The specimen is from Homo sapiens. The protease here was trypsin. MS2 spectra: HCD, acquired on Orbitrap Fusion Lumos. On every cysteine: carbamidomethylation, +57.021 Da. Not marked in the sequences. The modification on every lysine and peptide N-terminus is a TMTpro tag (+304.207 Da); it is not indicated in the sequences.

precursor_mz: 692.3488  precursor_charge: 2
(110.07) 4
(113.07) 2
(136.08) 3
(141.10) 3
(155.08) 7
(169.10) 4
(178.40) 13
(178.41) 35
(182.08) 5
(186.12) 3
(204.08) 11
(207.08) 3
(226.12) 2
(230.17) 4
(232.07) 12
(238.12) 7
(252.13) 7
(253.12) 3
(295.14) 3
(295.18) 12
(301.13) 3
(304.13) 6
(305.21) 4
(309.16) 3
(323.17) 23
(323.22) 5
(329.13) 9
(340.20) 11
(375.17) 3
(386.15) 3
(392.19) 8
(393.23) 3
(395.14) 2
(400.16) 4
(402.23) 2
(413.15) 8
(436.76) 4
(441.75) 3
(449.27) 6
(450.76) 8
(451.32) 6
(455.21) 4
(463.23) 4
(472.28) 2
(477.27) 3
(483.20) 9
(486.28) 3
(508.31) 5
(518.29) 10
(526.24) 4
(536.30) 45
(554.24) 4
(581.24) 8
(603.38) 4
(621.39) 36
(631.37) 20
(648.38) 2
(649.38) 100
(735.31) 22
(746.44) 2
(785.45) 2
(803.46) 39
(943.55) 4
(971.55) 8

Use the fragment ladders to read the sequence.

Taking the precursor at m/z 692.3488 with its charge of 2+, we get a neutral mass of 1382.683 Da.

y series | from C-terminus | start H2O + H+ (19.018):
y1 182.08: +163.06 = Y
y2 253.12: +71.04 = A
y3 413.15: +160.03 = C(+57.02)
y5 581.24: +168.09 = a gap consistent with A + P
y7 735.31: +154.07 = a gap consistent with G + P
The whole peptide (MH+) lies 648.38 above the last y ion, matching unidentified residues

The b series is read from the N-terminus and starts from a proton (1.007):
b2 449.27: +448.26 = a gap consistent with G + S, after taking off the terminal +304.21
b3 536.30: +87.03 = S
b4 649.38: +113.08 = L/I
b5 746.44: +97.06 = P
b6 803.46: +57.02 = G
b8 971.55: +168.09 = a gap consistent with A + P
Beyond the last b ion, up to the whole peptide (MH+, less water): 394.13 = unidentified residues

So far the sequence reads <gap 448.26>SLPG<gap 168.09>CAY, with masses in place of the unread parts. L is written for L/I.

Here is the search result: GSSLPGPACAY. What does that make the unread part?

[+304.2071]-GS weighs 448.261, for the gap of 448.26.
PA weighs 168.090, for the gap of 168.09.
Total: 1382.682 Da calculated, 1382.683 Da from the precursor.

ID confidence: firm, 99%
Ions assigned: y1 at 182.08; y2 at 253.12; y3 at 413.15; y5 at 581.24; y7 at 735.31; b2 at 449.27; b3 at 536.30; b4 at 649.38; b5 at 746.44; b6 at 803.46; b8 at 971.55; y3-18 at 395.14; b3-18 at 518.29; b4-18 at 631.37; b6-18 at 785.45; a3 at 508.31; a4 at 621.39; a8 at 943.55; PA-28 internal at 141.10; PG internal at 155.08; PA internal at 169.10; AC-28 internal at 204.08; GPA internal at 226.12; AC internal at 232.07; PGP internal at 252.13; PGPA internal at 323.17; PAC internal at 329.13; GPAC internal at 386.15; PACA internal at 400.16; PGPAC internal at 483.20; PGPACA internal at 554.24; imm(Y) at 136.08; tag ion at 305.21